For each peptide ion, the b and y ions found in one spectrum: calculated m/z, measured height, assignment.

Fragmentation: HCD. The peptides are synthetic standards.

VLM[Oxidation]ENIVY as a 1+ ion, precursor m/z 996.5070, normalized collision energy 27
716.365 Th / 10000 "b6"
603.281 Th / 7402 "b5"
360.195 Th / 2200 "b3"
815.433 Th / 2200 "b7"
489.238 Th / 1801 "b4"
213.160 Th / 500 "b2"

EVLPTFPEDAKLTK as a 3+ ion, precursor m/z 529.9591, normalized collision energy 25
623.838 Th / 10000 "y11^2+"
680.380 Th / 1899 "y12^2+"
229.118 Th / 1700 "b2"
451.253 Th / 1500 "y8^2+"
901.499 Th / 1200 "y8"
524.787 Th / 1000 "y9^2+"
575.311 Th / 600 "y10^2+"
280.692 Th / 300 "y5^2+"
342.202 Th / 300 "b3"
1048.567 Th / 300 "y9"
560.377 Th / 100 "y5"
675.404 Th / 100 "y6"
1149.615 Th / 100 "y10"

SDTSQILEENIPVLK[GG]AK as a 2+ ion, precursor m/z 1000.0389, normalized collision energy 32
769.493 Th / 10000 "y6"
1367.789 Th / 4299 "y11"
1254.705 Th / 3301 "y10"
460.288 Th / 2300 "y3"
573.372 Th / 2200 "y4"
1125.663 Th / 2200 "y9"
632.289 Th / 1801 "b6"
996.620 Th / 1801 "y8"
519.205 Th / 1600 "b5"
304.114 Th / 1300 "b3"
1480.873 Th / 1200 "y12"
882.577 Th / 900 "y7"
203.066 Th / 700 "b2"
218.150 Th / 700 "y2"
391.146 Th / 700 "b4"
1230.585 Th / 600 "b11"
147.113 Th / 400 "y1"
874.415 Th / 400 "b8"

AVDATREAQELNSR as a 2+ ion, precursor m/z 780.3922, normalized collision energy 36
637.826 Th / 10000 "y11^2+"
1071.506 Th / 2500 "b10"
489.278 Th / 2300 "y4"
817.416 Th / 2300 "y7"
946.459 Th / 2300 "y8"
286.140 Th / 2000 "b3"
175.119 Th / 1700 "y1"
171.113 Th / 1400 "b2"
746.379 Th / 1100 "y6"
942.464 Th / 1000 "b9"
262.151 Th / 800 "y2"
618.321 Th / 800 "y5"
614.326 Th / 700 "b6"
695.339 Th / 700 "y12^2+"
1184.591 Th / 700 "b11"
376.194 Th / 600 "y3"
814.405 Th / 600 "b8"
743.368 Th / 500 "b7"
1298.634 Th / 500 "b12"
357.177 Th / 400 "b4"
602.307 Th / 400 "y10^2+"
551.784 Th / 300 "y9^2+"
1385.666 Th / 300 "b13"
536.257 Th / 200 "b10^2+"

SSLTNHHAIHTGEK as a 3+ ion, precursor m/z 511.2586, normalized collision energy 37
434.225 Th / 10000 "y4"
755.405 Th / 9302 "y7"
892.464 Th / 9199 "y8"
571.283 Th / 8101 "y5"
622.810 Th / 7002 "y11^2+"
175.071 Th / 6201 "b2"
333.177 Th / 5200 "y3"
515.265 Th / 5200 "y9^2+"
147.113 Th / 4800 "y1"
684.367 Th / 4199 "y6"
679.352 Th / 4099 "y12^2+"
572.286 Th / 3701 "y10^2+"
446.735 Th / 3101 "y8^2+"
722.868 Th / 1899 "y13^2+"
276.155 Th / 1300 "y2"
286.145 Th / 1200 "y5^2+"
848.401 Th / 1000 "b8"
1029.522 Th / 1000 "y9"
961.485 Th / 800 "b9"
640.305 Th / 700 "b6"
777.364 Th / 700 "b7"
288.155 Th / 500 "b3"
378.206 Th / 400 "y7^2+"
424.704 Th / 300 "b8^2+"
628.810 Th / 300 "b12^2+"
693.331 Th / 300 "b13^2+"
1143.565 Th / 300 "y10"
342.687 Th / 200 "y6^2+"

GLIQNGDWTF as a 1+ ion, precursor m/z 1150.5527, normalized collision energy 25
867.363 Th / 10000 "y7"
884.426 Th / 8301 "b8"
985.474 Th / 6602 "b9"
739.305 Th / 5000 "y6"
698.347 Th / 4500 "b7"
526.298 Th / 2800 "b5"
980.447 Th / 2200 "y8"
284.197 Th / 1899 "b3"
453.213 Th / 1500 "y3"
583.320 Th / 1500 "b6"
412.255 Th / 1300 "b4"
568.240 Th / 700 "y4"
625.262 Th / 500 "y5"

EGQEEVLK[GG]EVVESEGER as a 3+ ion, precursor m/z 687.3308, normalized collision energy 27
805.369 Th / 10000 "y7"
706.300 Th / 8799 "y6"
577.258 Th / 4900 "y5"
904.437 Th / 2600 "y8"
638.312 Th / 2300 "y10^2+"
1033.480 Th / 2300 "y9"
694.854 Th / 1801 "y11^2+"
361.183 Th / 1400 "y3"
785.368 Th / 1300 "b7"
672.284 Th / 1100 "b6"
490.226 Th / 1000 "y4"
873.431 Th / 800 "y14^2+"
1156.548 Th / 800 "b9"
573.215 Th / 700 "b5"
578.778 Th / 700 "b9^2+"
744.389 Th / 700 "y12^2+"
315.130 Th / 600 "b3"
175.119 Th / 500 "y1"
403.188 Th / 500 "y7^2+"
808.910 Th / 500 "y13^2+"
444.173 Th / 400 "b4"
628.312 Th / 400 "b10^2+"
1255.616 Th / 400 "b10"
1027.505 Th / 300 "b8"
304.162 Th / 200 "y2"
514.256 Th / 200 "b8^2+"
965.971 Th / 200 "y16^2+"
1275.618 Th / 200 "y10"
187.071 Th / 100 "b2"
452.722 Th / 100 "y8^2+"
677.846 Th / 100 "b11^2+"
1388.702 Th / 100 "y11"